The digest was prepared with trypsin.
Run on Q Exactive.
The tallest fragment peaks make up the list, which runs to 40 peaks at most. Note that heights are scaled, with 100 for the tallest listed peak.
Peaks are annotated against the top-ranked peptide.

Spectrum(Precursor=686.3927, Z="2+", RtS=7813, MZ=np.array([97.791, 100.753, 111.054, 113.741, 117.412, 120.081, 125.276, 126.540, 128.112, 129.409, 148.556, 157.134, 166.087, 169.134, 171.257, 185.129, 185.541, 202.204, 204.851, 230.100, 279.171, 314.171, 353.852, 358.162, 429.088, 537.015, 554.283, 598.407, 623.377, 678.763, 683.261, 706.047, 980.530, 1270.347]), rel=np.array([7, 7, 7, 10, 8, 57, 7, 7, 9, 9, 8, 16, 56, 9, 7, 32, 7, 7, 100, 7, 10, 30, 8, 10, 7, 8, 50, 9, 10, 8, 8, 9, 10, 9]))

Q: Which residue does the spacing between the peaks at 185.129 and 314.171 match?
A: Observed 129.042, residue mass 129.043, matched to glutamate (E).

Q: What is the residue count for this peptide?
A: 12 residues.

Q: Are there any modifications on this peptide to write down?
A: Negative.

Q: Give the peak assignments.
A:
120.08  imm F
157.13  a2+
166.09  y1+
185.13  b2+
279.17  y2+
314.17  b3+
358.16  internal LED
554.28  internal PVLED
623.38  b6+
980.53  b9+

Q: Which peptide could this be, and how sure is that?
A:
* LAELPVLEDLLF (high)

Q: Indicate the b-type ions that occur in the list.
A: b2, b3, b6 and b9.